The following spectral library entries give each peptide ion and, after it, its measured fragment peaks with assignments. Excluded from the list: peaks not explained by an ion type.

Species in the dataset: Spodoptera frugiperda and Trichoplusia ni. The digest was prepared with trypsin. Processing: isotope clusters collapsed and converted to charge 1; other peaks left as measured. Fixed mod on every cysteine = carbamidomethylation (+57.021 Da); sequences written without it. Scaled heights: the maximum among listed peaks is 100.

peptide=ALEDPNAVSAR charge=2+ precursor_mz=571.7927
157.1335 | 72 = a2+
158.0923 | 3 = y1-NH3+
159.0765 | 1 = internal SA
159.1120 | 2 = internal VS-CO
175.1189 | 14 = y1+
185.1284 | 30 = b2+
187.1076 | 3 = internal VS
212.1029 | 6 = internal PN
215.1390 | 3 = internal LE-CO
217.0818 | 2 = internal ED-CO
227.0661 | 3 = internal ED-H2O
243.1325 | 3 = internal LE
245.0765 | 3 = internal ED
246.1566 | 2 = y2+
258.1444 | 2 = internal AVS
283.1411 | 7 = internal PNA
286.1764 | 1 = a3+
314.1707 | 2 = b3+
316.1622 | 1 = y3-NH3+
333.1875 | 12 = y3+
358.1607 | 3 = internal LED
382.2088 | 3 = internal PNAV
398.1646 | 2 = internal DPNA
432.2563 | 8 = y4+
503.2943 | 8 = y5+
600.3094 | 2 = y6-NH3+
617.3363 | 9 = y6+
696.3848 | 2 = y7-H2O+
697.3642 | 6 = y7-NH3+
714.3885 | 100 = y7+
829.4155 | 13 = y8+
940.4474 | 3 = y9-H2O+
958.4572 | 15 = y9+
Estimated confidence: near certain, 99%

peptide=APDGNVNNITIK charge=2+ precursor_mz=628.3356
129.1024 | 56 = y1-H2O+
130.0864 | 53 = y1-NH3+
141.1022 | 100 = a2+
147.1128 | 100 = y1+
169.0972 | 63 = b2+
260.1969 | 40 = y2+
266.1133 | 13 = b3-H2O+
270.1082 | 29 = internal PDG
284.1245 | 20 = b3+
341.1458 | 12 = b4+
361.2442 | 54 = y3+
384.1500 | 21 = internal PDGN
474.3289 | 14 = y4+
483.2210 | 14 = internal PDGNV
588.3715 | 16 = y5+
702.4141 | 52 = y6+
782.3412 | 12 = b8+
801.4833 | 28 = y7+
915.5219 | 10 = y8+
972.5465 | 48 = y9+
1070.5511 | 14 = y10-NH3+
1087.5734 | 68 = y10+
1167.6097 | 19 = y11-NH3+
1184.6277 | 48 = y11+
Estimated confidence: near certain, 99%

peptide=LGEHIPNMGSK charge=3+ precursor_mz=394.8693
110.0716 | 58 = H immonium
129.1024 | 29 = y1-H2O+
130.0865 | 14 = y1-NH3+
143.1180 | 54 = a2+
147.1128 | 17 = y1+
171.1129 | 19 = b2+
212.1031 | 19 = internal PN
216.1340 | 5 = y2-H2O+
223.1554 | 20 = internal HI-CO
234.1450 | 12 = y2+
246.0903 | 3 = internal NM
249.0984 | 10 = internal EH-H2O
251.1503 | 16 = internal HI
267.1096 | 15 = internal EH
291.1663 | 24 = y3+
306.1198 | 27 = internal GEH-H2O
324.1302 | 79 = internal GEH
343.1423 | 6 = internal PNM
380.1924 | 5 = internal EHI
400.1654 | 4 = internal PNMG
409.2198 | 27 = a4+
419.2015 | 4 = b4-H2O+
422.2067 | 24 = y4+
437.2144 | 37 = b4+
487.1954 | 5 = internal PNMGS
519.2220 | 5 = y5-NH3+
522.3049 | 11 = a5+
536.2501 | 16 = y5+
550.2988 | 9 = b5+
615.2911 | 6 = y6-H2O+
616.2777 | 13 = y6-NH3+
633.3023 | 100 = y6+
746.3860 | 15 = y7+
883.4429 | 11 = y8+
1069.5121 | 6 = y10+
Estimated confidence: near certain, 99%

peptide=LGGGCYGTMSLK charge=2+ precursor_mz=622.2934
115.0505 | 13 = internal GG
129.1024 | 56 = y1-H2O+
130.0864 | 36 = y1-NH3+
133.0431 | 49 = C(cam) immonium
136.0758 | 51 = Y immonium
143.1179 | 36 = a2+
147.1128 | 61 = y1+
171.1128 | 69 = b2+
173.1285 | 8 = internal SL-CO
183.1129 | 10 = internal SL-H2O
201.1234 | 7 = internal SL
218.0592 | 12 = internal GC
219.0797 | 8 = internal MS
228.1341 | 21 = b3+
260.1967 | 30 = y2+
275.0805 | 27 = internal GGC
285.1561 | 8 = b4+
322.1385 | 7 = internal YGT
332.1011 | 14 = internal GGGC
347.2285 | 49 = y3+
478.2693 | 30 = y4+
579.3166 | 14 = y5+
618.3301 | 10 = y6-H2O+
636.3383 | 100 = y6+
781.3871 | 10 = y7-H2O+
799.4009 | 89 = y7+
941.4204 | 7 = y8-H2O+
959.4284 | 27 = y8+
1016.4508 | 19 = y9+
1073.4738 | 27 = y10+
1112.4872 | 8 = y11-H2O+
1130.4955 | 77 = y11+
Estimated confidence: near certain, 99%